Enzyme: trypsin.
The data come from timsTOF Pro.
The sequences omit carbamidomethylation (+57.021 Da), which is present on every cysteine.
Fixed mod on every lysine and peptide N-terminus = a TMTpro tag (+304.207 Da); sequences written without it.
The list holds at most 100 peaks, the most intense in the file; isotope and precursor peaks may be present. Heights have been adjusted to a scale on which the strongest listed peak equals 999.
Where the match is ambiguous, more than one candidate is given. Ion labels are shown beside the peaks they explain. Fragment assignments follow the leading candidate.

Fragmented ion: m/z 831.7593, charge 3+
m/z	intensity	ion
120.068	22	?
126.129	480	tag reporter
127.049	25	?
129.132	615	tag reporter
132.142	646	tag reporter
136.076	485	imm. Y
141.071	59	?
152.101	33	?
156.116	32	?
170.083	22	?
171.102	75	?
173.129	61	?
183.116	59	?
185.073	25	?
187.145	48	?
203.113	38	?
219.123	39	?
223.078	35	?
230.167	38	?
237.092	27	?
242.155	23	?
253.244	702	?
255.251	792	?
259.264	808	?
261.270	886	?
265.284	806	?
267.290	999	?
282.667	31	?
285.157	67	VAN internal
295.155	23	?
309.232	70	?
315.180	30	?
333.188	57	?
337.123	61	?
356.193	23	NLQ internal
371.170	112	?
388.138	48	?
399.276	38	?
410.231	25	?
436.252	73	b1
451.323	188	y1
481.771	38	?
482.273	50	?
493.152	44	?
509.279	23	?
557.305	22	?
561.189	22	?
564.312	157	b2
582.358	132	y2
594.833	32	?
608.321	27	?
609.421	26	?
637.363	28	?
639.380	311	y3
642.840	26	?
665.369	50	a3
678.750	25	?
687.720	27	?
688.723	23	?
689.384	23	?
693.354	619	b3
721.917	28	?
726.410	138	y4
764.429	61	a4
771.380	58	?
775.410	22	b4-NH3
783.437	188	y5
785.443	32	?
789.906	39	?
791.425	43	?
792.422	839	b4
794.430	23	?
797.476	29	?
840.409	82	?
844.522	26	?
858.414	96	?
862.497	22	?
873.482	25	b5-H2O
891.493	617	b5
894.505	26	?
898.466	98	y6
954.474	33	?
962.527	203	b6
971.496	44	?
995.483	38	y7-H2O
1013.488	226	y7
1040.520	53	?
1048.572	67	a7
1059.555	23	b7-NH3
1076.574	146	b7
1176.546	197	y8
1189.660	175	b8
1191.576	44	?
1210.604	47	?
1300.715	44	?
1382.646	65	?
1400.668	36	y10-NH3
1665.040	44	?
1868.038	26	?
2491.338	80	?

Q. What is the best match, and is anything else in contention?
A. MQEVVANLQYDDGSGMK
How sure: almost certain

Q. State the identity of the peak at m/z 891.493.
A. The signal at m/z 891.493 corresponds to b5, namely the first 5 residues (MQEVV), charge 1+.

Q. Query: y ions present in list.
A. y1, y2, y3, y4, y5, y6, y7 and y8.